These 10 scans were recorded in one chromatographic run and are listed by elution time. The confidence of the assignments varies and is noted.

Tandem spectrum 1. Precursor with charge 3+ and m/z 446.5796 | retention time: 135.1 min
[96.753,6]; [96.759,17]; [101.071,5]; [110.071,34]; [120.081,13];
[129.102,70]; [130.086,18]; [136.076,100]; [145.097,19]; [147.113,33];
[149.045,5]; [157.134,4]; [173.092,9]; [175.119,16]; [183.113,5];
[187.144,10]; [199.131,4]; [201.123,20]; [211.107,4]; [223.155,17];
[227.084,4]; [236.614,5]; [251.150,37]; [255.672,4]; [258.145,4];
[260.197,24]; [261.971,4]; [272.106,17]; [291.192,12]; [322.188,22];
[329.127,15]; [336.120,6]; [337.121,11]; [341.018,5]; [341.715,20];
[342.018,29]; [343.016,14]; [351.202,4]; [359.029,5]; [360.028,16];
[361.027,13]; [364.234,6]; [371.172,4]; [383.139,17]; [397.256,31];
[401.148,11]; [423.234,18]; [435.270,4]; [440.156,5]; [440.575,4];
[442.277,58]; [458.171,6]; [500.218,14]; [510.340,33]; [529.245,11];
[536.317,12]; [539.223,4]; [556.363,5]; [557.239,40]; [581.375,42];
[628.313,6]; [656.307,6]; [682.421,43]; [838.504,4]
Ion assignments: 147.113 is y1 +K; 260.197 is y2 +I; 397.256 is y3 +H; 199.131 is y3²⁺; 510.340 is y4 +L; 255.672 is y4²⁺; 581.375 is y5 +A; 291.192 is y5²⁺; 682.421 is y6 +T; 341.715 is y6²⁺; 838.504 is y8 +GV; 272.106 is b2 +C(+39.99)K; 401.148 is b3 +E; 500.218 is b4 +V; 557.239 is b5 +G; 656.307 is b6 +V; 129.102 is y1-H2O; 130.086 is y1-NH3; 383.139 is b3-H2O; 539.223 is b5-H2O; 529.245 is a5; 628.313 is a6; 440.575 is prec-H2O³⁺; 258.145 is GVT internal; 322.188 is ALH internal; 364.234 is LHI internal; 423.234 is TALH internal; 435.270 is ALHI internal; 110.071 is immonium H
Hits:
  C(+39.99)KEVGVTALHIK: 75%
  something else: 25%
Precursor neutral mass: 1336.717 Da

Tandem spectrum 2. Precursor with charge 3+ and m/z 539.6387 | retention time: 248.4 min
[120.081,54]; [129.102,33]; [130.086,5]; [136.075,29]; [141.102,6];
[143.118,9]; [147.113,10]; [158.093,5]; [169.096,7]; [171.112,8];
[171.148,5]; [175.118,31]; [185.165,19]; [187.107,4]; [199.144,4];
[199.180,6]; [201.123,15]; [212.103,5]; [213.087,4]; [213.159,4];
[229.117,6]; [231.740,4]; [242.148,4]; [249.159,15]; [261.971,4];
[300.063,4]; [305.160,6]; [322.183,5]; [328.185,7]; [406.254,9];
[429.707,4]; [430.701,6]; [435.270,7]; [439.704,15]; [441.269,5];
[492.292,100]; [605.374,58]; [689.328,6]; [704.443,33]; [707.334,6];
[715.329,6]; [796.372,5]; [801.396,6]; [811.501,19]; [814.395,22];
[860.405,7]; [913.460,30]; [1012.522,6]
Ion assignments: 175.118 is y1 +R; 322.183 is y2 +F; 435.270 is y3 +L; 492.292 is y4 +G; 605.374 is y5 +L; 704.443 is y6 +V; 715.329 is b6; 814.395 is b7 +V; 913.460 is b8 +V; 1012.522 is b9 +V; 158.093 is y1-NH3; 305.160 is y2-NH3; 143.118 is LG-CO internal; 171.112 is LG internal; 171.148 is VV-CO internal; 185.165 is VL-CO internal; 199.144 is VV internal; 213.159 is VL internal; 120.081 is immonium F
Hits:
  LKN(+0.98)ENDVVVLGLFR: 50%
  LKNEN(+0.98)DVVVLGLFR: 45%
Precursor neutral mass: 1615.894 Da

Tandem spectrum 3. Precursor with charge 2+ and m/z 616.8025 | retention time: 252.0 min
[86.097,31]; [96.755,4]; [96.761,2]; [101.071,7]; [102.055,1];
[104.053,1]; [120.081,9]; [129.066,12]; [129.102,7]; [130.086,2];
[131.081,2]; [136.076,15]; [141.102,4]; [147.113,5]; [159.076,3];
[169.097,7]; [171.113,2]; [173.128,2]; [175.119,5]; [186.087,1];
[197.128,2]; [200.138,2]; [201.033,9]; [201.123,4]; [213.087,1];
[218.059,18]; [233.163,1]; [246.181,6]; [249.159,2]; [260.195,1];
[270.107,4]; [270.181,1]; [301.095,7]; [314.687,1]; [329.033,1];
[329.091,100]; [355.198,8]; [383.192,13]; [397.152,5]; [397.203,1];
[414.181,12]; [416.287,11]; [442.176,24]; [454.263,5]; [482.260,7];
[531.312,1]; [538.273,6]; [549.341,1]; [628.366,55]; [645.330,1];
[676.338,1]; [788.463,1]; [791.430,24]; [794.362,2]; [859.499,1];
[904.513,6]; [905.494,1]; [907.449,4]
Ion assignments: 147.113 is y1 +K; 246.181 is y2 +V; 416.287 is y4 +GL; 531.312 is y5 +D; 628.366 is y6 +P; 314.687 is y6²⁺; 791.430 is y7 +Y; 904.513 is y8 +L; 201.033 is b2 +C(+39.99)G; 329.091 is b3 +Q; 442.176 is b4 +L; 129.102 is y1-H2O; 130.086 is y1-NH3; 301.095 is a3; 414.181 is a4; 171.113 is GL internal; 186.087 is GQ internal; 213.087 is PD internal; 270.107 is PDG internal; 270.181 is GLV internal; 383.192 is PDGL internal; 482.260 is PDGLV internal; 86.097 is immonium L/I; 101.071 is immonium Q; 136.076 is immonium Y
Hits:
  C(+39.99)GQLYPDGLVK: 75%
  something else: 25%
Precursor neutral mass: 1231.590 Da

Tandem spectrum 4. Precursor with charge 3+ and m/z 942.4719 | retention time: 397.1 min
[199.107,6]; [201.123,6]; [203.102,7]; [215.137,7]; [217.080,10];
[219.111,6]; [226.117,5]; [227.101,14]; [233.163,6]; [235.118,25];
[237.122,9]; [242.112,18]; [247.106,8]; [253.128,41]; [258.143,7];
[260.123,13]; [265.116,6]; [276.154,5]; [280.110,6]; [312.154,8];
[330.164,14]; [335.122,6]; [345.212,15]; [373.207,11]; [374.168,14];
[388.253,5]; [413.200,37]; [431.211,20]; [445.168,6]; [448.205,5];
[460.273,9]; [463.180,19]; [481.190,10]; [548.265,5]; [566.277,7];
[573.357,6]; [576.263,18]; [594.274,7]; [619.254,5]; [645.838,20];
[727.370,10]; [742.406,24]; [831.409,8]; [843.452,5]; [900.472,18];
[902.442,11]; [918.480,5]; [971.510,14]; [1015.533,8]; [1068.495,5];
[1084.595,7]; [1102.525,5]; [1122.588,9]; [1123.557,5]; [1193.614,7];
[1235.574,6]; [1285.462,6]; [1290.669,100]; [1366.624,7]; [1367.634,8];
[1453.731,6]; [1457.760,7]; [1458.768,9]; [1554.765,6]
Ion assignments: 388.253 is y3 +LQK; 742.406 is y6 +PQE; 843.452 is y7 +T; 900.472 is y8 +G; 971.510 is y9 +A; 1084.595 is y10 +L; 1457.760 is y13 +PEF; 1235.574 is b13; 1366.624 is b14 +M; 258.143 is y2-NH3; 1367.634 is b14 iso1; 1458.768 is y13 iso1
Hits:
  GKAGSTNC(+57.02)GAAFIMPEFLAGTPQELQK with an M+2 precursor: 90%
Precursor neutral mass: 2824.394 Da (M+2 peak)

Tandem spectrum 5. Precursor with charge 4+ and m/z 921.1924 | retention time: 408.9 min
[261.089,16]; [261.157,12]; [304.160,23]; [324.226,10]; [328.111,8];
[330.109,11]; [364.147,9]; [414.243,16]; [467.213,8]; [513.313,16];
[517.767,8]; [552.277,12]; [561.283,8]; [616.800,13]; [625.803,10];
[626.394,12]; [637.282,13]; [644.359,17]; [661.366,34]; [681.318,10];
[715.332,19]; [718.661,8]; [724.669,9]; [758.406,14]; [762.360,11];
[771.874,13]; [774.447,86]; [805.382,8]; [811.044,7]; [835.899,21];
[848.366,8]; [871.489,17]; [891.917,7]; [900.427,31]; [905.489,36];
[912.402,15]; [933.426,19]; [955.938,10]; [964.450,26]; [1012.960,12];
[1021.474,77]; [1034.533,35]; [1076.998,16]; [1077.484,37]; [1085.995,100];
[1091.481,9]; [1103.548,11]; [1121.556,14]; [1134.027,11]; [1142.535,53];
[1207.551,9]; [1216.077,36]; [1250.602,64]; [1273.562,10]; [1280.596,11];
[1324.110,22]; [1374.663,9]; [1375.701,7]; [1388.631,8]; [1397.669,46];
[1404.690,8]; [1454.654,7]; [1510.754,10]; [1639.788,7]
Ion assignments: 304.160 is y2 +ER; 933.426 is y7; 467.213 is y7²⁺; 1273.562 is y10 +PQD; 637.282 is y10²⁺; 715.332 is y11²⁺ +R; 771.874 is y12²⁺ +L; 835.899 is y13²⁺ +Q; 900.427 is y14²⁺ +E; 964.450 is y15²⁺ +Q; 1021.474 is y16²⁺ +N; 681.318 is y16³⁺; 1085.995 is y17²⁺ +E; 1142.535 is y18²⁺ +I; 1216.077 is y19²⁺ +F; 811.044 is y19³⁺; 1280.596 is y20²⁺ +E; 1324.110 is y21²⁺ +S; 1388.631 is y22²⁺ +E; 661.366 is b5; 774.447 is b6 +I; 905.489 is b7 +M; 1034.533 is b8 +E; 517.767 is b8²⁺; 1121.556 is b9 +S; 561.283 is b9²⁺; 1250.602 is b10 +E; 625.803 is b10²⁺; 1397.669 is b11 +F; 1510.754 is b12 +I; 1639.788 is b13 +E; 1374.663 is b22²⁺; 891.917 is y14-NH3²⁺; 955.938 is y15-NH3²⁺; 1012.960 is y16-NH3²⁺; 1076.998 is y17-H2O²⁺; 1077.484 is y17-NH3²⁺; 1134.027 is y18-NH3²⁺; 1207.551 is y19-NH3²⁺; 1103.548 is b9-H2O; 552.277 is b9-H2O²⁺; 616.800 is b10-H2O²⁺; 261.089 is ME internal; 261.157 is FI internal; 364.147 is SEF internal
Hits:
  IRDYLIMESEFIENQEQLRPQDEKNEEER with an M+1 precursor: 99%
Precursor neutral mass: 3680.740 Da (M+1 peak)

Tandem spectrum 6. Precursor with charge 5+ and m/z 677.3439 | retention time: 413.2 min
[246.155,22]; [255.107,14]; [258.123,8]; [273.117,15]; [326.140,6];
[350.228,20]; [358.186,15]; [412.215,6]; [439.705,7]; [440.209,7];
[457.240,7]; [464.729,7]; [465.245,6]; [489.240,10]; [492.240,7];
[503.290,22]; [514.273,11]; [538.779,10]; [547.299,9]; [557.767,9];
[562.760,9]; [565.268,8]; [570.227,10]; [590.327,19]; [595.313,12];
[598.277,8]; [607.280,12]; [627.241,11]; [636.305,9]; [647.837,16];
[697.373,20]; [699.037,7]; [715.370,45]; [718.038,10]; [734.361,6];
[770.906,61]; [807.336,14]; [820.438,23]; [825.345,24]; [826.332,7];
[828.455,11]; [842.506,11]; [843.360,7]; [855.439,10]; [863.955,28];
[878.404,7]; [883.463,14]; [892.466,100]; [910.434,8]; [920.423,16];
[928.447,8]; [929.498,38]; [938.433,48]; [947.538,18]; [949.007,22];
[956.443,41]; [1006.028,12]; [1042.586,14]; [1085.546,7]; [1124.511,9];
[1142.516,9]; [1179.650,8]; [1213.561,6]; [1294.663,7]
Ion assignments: 246.155 is y2 +AR; 503.290 is y4 +KE; 715.370 is y6 +PD; 358.186 is y6²⁺; 828.455 is y7 +L; 929.498 is y8 +T; 1042.586 is y9 +I; 1179.650 is y10 +H; 590.327 is y10²⁺; 1294.663 is y11 +D; 647.837 is y11²⁺; 697.373 is y12²⁺ +V; 465.245 is y12³⁺; 770.906 is y13²⁺ +F; 514.273 is y13³⁺; 820.438 is y14²⁺ +V; 547.299 is y14³⁺; 863.955 is y15²⁺ +S; 892.466 is y16²⁺ +G; 595.313 is y16³⁺; 949.007 is y17²⁺ +L; 1006.028 is y18²⁺ +N; 843.360 is b8; 956.443 is b9 +L; 1142.516 is b10 +W; 1213.561 is b11 +A; 607.280 is b11²⁺; 855.439 is y15-NH3²⁺; 883.463 is y16-H2O²⁺; 570.227 is b5-H2O; 627.241 is b6-H2O; 825.345 is b8-H2O; 938.433 is b9-H2O; 1124.511 is b10-H2O; 562.760 is b10-H2O²⁺; 598.277 is b11-H2O²⁺; 928.447 is a9; 255.107 is GTN-H2O internal; 258.123 is WA internal; 273.117 is GTN internal
Hits:
  EGYTHGPTLWAGTNLGSVFVDHITLPDKEAR with an M+1 precursor: 98%
Precursor neutral mass: 3381.683 Da (M+1 peak)

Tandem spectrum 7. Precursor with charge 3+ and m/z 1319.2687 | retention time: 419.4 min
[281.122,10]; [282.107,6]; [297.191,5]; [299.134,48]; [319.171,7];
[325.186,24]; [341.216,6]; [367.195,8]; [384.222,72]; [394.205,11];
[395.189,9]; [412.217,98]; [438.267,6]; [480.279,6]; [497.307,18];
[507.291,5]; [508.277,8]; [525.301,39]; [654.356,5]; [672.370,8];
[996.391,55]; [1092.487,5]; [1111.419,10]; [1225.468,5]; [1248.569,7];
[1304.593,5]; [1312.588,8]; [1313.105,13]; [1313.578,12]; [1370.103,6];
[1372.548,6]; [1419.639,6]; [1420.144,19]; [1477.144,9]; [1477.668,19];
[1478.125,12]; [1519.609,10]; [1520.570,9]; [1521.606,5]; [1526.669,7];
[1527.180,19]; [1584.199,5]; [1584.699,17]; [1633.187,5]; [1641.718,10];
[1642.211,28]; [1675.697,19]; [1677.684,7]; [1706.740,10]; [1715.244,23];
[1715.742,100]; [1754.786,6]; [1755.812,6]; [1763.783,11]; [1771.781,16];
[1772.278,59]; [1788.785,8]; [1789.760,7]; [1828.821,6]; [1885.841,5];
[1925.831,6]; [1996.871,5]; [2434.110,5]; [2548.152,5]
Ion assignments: 319.171 is y3 +GSR; 996.391 is y9; 1111.419 is y10 +N(+0.98); 1225.468 is y11 +N; 1372.548 is y12 +F; 1519.609 is y13 +F; 1675.697 is y15 +GV; 1788.785 is y16 +L; 1925.831 is y17 +H; 1996.871 is y18 +A; 1312.588 is y23²⁺; 1370.103 is y24²⁺ +D; 1419.639 is y25²⁺ +V; 1477.144 is y26²⁺ +D; 1526.669 is y27²⁺ +V; 1584.199 is y28²⁺ +D; 1641.718 is y29²⁺ +D; 1715.244 is y30²⁺ +F; 1771.781 is y31²⁺ +I; 299.134 is b3 +SPN; 412.217 is b4 +I; 525.301 is b5 +I; 672.370 is b6 +F; 1633.187 is y29-NH3²⁺; 1706.740 is y30-NH3²⁺; 281.122 is b3-H2O; 282.107 is b3-NH3; 394.205 is b4-H2O; 395.189 is b4-NH3; 507.291 is b5-H2O; 508.277 is b5-NH3; 654.356 is b6-H2O; 1313.578 is b12-NH3; 1754.786 is b16-NH3; 384.222 is a4; 497.307 is a5; 325.186 is PNI internal; 341.216 is NII internal; 438.267 is PNII internal; 1420.144 is y25²⁺ iso1; 1527.180 is y27²⁺ iso1; 1584.699 is y28²⁺ iso1; 1642.211 is y29²⁺ iso1; 1715.742 is y30²⁺ iso1; 1772.278 is y31²⁺ iso1
Hits:
  SPNIIFDDVDVDEALQWAHLGVFFNN(+0.98)GQC(+57.02)C(+57.02)TAGSR with an M+2 precursor: 90%
Precursor neutral mass: 3954.784 Da (M+2 peak)

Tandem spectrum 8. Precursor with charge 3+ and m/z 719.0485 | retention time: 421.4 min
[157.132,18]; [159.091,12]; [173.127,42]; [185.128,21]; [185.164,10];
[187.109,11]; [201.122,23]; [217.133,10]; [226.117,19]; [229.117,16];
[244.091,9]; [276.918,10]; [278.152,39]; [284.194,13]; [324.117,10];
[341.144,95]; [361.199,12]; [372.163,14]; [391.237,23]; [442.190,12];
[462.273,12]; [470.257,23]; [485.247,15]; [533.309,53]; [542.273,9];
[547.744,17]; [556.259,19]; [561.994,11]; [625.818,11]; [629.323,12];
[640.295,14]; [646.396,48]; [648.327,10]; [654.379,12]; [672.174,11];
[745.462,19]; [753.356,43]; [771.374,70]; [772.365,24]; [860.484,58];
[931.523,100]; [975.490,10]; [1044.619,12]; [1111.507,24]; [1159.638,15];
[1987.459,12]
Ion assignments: 278.152 is y2 +MK; 391.237 is y3 +L; 462.273 is y4 +A; 533.309 is y5 +A; 646.396 is y6 +I; 745.462 is y7 +V; 860.484 is y8 +D; 931.523 is y9 +A; 1044.619 is y10 +I; 1159.638 is y11 +D; 372.163 is b3 +FSH; 485.247 is b4 +L; 542.273 is b5 +G; 771.374 is b7 +QT; 1111.507 is b10 +PQD; 556.259 is b10²⁺; 648.327 is b12²⁺ +IA; 753.356 is b7-H2O; 547.744 is b10-NH3²⁺; 157.132 is IA-CO internal; 185.128 is IA internal; 201.122 is DI-CO internal; 226.117 is PQ internal; 229.117 is DI internal; 244.091 is QD internal; 284.194 is VIA internal; 341.144 is PQD internal; 442.190 is TPQD internal; 640.295 is PQDIAD internal
Hits:
  FSHLGQTPQDIADVIAALMK: 75%
  something else: 25%
Precursor neutral mass: 2154.124 Da

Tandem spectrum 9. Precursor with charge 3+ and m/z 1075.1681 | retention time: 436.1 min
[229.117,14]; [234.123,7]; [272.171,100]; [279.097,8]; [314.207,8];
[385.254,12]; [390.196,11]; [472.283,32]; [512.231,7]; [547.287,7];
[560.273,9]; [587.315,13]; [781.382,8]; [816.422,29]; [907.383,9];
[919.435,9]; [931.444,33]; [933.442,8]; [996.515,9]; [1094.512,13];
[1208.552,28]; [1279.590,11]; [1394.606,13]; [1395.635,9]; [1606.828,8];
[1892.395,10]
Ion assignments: 272.171 is y2 +PR; 385.254 is y3 +L; 472.283 is y4 +S; 587.315 is y5 +D; 816.422 is y7 +TQ; 931.444 is y8 +D; 1094.512 is y9 +Y; 1208.552 is y10 +N; 1279.590 is y11 +A; 1394.606 is y12 +D; 314.207 is b3 +SLI; 560.273 is b5 +DM; 907.383 is b8-H2O; 229.117 is ID internal; 279.097 is DY internal
Hits:
  SLIDMYSDVLDLLADYDANYDTQDSLPR with an M+2 precursor: 90%
Precursor neutral mass: 3222.482 Da (M+2 peak)

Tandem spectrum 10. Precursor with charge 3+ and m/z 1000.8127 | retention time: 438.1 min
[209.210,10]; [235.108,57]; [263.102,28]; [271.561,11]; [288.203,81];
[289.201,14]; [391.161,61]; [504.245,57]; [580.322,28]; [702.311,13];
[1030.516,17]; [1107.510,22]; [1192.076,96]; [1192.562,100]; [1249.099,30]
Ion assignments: none made
Hits: no confident match
Precursor neutral mass: 2999.416 Da

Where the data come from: Origin (species): Trichoplax sp. H2. Conditions of this sample: material: whole animals. Digestion enzyme: trypsin. Recorded with HCD fragmentation (instrument: Q Exactive).